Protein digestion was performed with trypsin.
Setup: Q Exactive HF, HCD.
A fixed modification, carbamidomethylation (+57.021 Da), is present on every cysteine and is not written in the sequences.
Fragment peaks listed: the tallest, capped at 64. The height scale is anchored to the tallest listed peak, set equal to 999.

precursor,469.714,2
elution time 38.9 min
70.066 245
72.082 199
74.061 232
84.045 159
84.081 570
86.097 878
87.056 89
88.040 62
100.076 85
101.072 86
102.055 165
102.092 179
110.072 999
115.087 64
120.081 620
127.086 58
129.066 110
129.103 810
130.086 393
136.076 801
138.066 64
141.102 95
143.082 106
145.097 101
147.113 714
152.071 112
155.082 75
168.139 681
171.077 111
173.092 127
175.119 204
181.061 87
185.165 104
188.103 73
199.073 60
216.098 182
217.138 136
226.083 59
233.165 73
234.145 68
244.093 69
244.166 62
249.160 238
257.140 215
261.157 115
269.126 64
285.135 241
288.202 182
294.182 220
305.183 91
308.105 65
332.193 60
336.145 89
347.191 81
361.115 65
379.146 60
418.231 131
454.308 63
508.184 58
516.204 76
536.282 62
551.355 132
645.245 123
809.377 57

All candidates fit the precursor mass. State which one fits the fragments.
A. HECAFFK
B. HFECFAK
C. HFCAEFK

Answer: C
How many b and y ions match? 3 for A, 2 for B and 5 for C.

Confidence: fairly confident
Peaks accounted for: 84.045 is E-18 immonium | 84.081 is K-17 immonium | 102.055 is E immonium | 110.072 is H immonium | 120.081 is F immonium | 129.103 is y(1)-18 | 130.086 is y(1)-17 | 147.113 is y(1) | 257.140 is a(2) | 285.135 is b(2) | 294.182 is y(2) | 379.146 is internal-FCA | 508.184 is internal-FCAE | 516.204 is b(4) | 645.245 is b(5)